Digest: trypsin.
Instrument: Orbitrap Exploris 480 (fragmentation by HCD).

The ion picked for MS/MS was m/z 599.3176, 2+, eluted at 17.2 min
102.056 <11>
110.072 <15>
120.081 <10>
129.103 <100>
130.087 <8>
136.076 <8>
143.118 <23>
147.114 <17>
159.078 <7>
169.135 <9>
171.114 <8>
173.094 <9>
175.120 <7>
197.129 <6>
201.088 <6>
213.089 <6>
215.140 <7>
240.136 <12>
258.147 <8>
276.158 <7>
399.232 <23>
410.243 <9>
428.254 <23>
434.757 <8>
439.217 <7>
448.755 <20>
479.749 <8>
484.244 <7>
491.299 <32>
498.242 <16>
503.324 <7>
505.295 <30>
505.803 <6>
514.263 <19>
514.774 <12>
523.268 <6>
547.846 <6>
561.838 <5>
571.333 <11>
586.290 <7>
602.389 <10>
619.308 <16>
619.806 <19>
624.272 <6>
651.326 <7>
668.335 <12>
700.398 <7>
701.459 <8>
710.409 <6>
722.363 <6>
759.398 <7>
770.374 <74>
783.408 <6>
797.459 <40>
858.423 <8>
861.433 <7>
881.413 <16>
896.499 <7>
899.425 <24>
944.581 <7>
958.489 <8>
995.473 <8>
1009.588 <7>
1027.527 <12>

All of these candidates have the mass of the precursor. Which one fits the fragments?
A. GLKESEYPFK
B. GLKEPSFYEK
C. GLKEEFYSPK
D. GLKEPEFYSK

Candidate B.

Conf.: 99%
Annotated peaks: [(102.06, "E immonium"), (120.08, "F immonium"), (129.10, "y1-H2O"), (130.09, "y1-NH3"), (136.08, "Y immonium"), (143.12, "a2"), (147.11, "y1"), (171.11, "b2"), (258.15, "y2-H2O"), (276.16, "y2"), (410.24, "b4-H2O"), (428.25, "b4"), (439.22, "y3"), (514.26, "y8^2+"), (586.29, "y4"), (624.27, "internal PSFYE"), (759.40, "b7"), (770.37, "y6"), (881.41, "y7-H2O"), (899.43, "y7"), (1027.53, "y8")]